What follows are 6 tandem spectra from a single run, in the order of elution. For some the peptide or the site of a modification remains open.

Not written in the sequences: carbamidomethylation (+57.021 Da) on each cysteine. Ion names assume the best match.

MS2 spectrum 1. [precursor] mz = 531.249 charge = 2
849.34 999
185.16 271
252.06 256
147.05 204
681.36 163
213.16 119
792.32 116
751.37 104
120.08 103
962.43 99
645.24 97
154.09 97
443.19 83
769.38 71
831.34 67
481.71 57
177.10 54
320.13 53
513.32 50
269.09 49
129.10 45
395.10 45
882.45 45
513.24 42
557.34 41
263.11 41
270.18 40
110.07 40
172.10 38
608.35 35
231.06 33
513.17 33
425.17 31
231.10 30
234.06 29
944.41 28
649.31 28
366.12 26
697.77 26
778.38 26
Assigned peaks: none made
Assignment: not identified
Precursor neutral mass: 1060.483 Da

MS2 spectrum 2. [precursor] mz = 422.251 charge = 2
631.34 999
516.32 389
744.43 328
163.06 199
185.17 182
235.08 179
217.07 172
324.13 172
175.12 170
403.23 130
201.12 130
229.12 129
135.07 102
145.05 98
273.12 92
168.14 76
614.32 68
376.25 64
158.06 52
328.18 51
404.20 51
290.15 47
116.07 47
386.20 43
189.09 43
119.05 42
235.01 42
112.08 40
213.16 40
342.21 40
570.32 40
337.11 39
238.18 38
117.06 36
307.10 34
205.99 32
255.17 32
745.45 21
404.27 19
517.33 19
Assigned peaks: y1 at 175.12; a2 at 185.17; int. LD-CO at 201.12; int. LD at 229.12; y2-NH3 at 273.12; y2 at 290.15; y3-NH3 at 386.20; y3 at 403.23; y4 at 516.32; y5-NH3 at 614.32; y5 at 631.34; y6 at 744.43
Assignment: VLDLIDR
Assignment confidence: 98%
Mods: none
Matched intensity: 60%
Precursor neutral mass: 842.487 Da
Stretches of unproven order: none

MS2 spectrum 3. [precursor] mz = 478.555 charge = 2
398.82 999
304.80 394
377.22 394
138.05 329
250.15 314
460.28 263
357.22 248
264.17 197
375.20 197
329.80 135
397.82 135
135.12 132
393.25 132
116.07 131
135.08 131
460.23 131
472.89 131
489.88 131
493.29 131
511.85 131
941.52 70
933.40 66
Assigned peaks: none made
Assignment: none found
Precursor neutral mass: 955.095 Da

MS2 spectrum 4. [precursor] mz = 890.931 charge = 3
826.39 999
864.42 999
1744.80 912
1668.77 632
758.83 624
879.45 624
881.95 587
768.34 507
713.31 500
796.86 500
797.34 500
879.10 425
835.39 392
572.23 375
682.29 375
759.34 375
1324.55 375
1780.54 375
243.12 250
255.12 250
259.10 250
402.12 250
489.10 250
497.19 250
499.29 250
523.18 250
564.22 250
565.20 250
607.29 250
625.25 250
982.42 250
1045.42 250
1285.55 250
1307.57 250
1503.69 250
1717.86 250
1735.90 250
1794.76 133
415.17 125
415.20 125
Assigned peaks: none made
Assignment: no confident match
Precursor neutral mass: 2669.771 Da

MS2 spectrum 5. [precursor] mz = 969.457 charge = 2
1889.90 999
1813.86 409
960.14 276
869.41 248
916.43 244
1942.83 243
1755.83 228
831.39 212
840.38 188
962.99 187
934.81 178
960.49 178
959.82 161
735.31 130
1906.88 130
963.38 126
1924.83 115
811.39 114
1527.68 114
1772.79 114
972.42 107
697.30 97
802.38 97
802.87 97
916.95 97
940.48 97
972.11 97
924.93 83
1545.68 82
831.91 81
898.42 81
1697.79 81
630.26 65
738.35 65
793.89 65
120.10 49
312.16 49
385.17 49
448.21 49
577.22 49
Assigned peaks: none made
Assignment: none found
Precursor neutral mass: 1936.899 Da

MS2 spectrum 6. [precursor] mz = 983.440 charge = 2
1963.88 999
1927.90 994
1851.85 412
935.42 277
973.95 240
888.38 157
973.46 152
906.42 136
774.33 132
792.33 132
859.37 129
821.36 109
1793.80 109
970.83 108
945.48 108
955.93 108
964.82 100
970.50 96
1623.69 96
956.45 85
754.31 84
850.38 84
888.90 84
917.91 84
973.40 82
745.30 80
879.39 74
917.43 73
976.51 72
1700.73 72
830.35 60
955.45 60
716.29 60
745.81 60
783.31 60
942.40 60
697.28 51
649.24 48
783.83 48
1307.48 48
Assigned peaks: none made
Assignment: unidentified
Precursor neutral mass: 1964.865 Da

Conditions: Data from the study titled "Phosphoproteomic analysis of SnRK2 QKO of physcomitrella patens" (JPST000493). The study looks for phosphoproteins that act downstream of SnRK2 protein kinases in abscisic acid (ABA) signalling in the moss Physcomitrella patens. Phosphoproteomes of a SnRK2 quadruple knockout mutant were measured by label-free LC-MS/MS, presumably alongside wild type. Sample details: organism: Physcomitrella patens. For digestion, trypsin was used. Note that the instrument was TripleTOF 5600.